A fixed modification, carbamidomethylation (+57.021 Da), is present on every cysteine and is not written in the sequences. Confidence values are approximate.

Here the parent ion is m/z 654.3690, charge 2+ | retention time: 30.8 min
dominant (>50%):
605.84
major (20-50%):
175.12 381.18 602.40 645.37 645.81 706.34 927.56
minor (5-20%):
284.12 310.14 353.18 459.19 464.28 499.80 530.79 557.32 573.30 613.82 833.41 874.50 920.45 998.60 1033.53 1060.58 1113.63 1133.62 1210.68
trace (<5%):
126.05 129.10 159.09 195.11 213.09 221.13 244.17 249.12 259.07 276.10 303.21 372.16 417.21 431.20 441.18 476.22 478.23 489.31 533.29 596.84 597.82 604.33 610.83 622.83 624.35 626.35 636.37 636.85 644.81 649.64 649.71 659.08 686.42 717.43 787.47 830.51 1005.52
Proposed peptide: PPDAPLDLSVKR (prob. 0.99)
Mods: none
Monoisotopic mass: 1306.7245 Da
Share of listed intensity explained: 70%
Cleavages seen: 10 of 11
Peaks accounted for:
y1: 175.12
y2: 303.21
y4: 489.31
y5: 602.40
y6: 717.43
y7: 830.51
y8: 927.56
y8++: 464.28
y9: 998.60
y9++: 499.80
y10: 1113.63
y10++: 557.32
y11: 1210.68
y11++: 605.84
b2: 195.11
b3: 310.14
b4: 381.18
b5: 478.23
b7: 706.34
b10: 1005.52
b11: 1133.62
y11-H2O++: 596.84
b6-H2O: 573.30
a4: 353.18
prec-H2O++: 645.37
internal-PD: 213.09
internal-PDA: 284.12

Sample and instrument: Sample conditions: run type: standard. Fragmentation by HCD. These are synthetic peptides, not a digest.